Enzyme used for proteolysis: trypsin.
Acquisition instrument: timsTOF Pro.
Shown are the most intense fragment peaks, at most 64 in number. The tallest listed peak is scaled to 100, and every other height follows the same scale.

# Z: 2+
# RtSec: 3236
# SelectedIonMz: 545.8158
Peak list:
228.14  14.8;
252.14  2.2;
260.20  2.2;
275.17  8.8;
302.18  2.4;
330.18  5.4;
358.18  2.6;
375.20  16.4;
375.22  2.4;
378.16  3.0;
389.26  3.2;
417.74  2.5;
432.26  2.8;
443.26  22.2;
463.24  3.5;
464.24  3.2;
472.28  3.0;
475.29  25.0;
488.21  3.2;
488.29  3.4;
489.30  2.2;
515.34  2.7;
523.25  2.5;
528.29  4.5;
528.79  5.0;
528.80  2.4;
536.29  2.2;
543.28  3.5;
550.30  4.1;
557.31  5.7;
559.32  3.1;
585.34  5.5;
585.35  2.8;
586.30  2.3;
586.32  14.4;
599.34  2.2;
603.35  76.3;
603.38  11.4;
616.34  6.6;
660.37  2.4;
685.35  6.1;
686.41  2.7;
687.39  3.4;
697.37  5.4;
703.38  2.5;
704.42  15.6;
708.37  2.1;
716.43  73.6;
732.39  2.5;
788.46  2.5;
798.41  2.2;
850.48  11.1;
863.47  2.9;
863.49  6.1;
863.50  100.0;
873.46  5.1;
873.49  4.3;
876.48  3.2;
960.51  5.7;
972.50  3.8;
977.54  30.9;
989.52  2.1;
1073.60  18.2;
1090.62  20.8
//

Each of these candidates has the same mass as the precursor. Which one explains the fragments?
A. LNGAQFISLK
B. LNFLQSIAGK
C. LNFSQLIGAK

B = LNFLQSIAGK.

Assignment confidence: 99%
Interpreted peaks:
* 228.14 = b2+
* 275.17 = y3+
* 302.18 = y6++
* 375.20 = b3+
* 475.29 = y5+
* 488.29 = b4+
* 585.34 = y6-H2O+
* 586.32 = y6-NH3+
* 603.35 = y6+
* 616.34 = b5+
* 685.35 = b6-H2O+
* 703.38 = b6+
* 716.43 = y7+
* 863.50 = y8+
* 960.51 = y9-NH3+
* 977.54 = y9+
* 1090.62 = parent+